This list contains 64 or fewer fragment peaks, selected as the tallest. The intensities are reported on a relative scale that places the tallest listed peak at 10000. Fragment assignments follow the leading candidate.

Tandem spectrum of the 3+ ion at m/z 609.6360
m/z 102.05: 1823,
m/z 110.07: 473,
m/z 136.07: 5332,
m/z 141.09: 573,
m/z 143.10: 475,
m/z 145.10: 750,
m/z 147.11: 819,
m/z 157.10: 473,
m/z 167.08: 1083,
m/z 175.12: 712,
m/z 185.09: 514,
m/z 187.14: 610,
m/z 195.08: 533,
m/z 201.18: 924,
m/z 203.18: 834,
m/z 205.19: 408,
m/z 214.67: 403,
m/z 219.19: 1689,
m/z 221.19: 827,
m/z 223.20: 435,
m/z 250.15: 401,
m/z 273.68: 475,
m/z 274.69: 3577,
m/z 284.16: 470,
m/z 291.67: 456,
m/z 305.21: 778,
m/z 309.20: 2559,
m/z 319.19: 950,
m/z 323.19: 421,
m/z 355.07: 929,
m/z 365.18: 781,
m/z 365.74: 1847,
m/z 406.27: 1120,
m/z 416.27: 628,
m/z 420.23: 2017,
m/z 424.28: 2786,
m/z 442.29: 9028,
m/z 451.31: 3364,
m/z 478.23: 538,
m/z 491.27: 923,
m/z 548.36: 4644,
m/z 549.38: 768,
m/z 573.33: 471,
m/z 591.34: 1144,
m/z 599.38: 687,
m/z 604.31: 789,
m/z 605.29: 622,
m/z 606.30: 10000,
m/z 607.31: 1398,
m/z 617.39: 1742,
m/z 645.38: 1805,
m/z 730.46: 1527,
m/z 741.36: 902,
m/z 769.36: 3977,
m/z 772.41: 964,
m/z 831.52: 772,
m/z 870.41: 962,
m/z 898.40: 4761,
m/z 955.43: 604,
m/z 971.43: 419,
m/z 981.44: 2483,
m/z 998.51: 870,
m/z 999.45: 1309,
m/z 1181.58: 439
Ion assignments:
immonium Y	136.07
y1	175.12
tag ion	305.21
b3-H2O	599.38
b3	617.39
b4	730.46
b5	831.52
b6	998.51
Sequence: (+304.21)-LQALTS(+79.97)RY(+79.97)AALR - 0.80

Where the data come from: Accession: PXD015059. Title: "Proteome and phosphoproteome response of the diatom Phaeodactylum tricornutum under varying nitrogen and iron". Species sampled: Phaeodactylum tricornutum. Digestion was done with trypsin. Analysis was carried out on LTQ Orbitrap Velos.